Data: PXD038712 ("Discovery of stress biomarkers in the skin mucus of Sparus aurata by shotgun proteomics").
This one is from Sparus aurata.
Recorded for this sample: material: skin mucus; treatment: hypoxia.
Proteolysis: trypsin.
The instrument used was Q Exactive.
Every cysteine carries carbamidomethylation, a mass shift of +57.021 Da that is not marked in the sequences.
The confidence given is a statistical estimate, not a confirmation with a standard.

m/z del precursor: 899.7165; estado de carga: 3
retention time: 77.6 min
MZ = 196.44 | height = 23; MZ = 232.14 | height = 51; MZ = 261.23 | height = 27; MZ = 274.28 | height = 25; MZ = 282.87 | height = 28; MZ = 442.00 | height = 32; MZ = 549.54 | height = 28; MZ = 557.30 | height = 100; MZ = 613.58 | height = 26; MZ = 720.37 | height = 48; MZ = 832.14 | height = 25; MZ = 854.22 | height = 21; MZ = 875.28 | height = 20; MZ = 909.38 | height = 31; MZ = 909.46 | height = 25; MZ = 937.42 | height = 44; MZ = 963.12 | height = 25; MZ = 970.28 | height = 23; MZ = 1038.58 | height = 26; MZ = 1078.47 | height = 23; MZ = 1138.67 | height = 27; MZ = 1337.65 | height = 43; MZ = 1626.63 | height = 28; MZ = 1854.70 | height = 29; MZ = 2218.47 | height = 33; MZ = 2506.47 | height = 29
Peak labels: y2 +GR 232.14 | y5 +PLD 557.30 | y6 +Y 720.37 | y8 +GC 937.42 | b16++ 909.38
Best match: CEDCARPLSIEADENGCYPLDGR
Estimated probability: 0.60
Observed mass: 2696.128 Da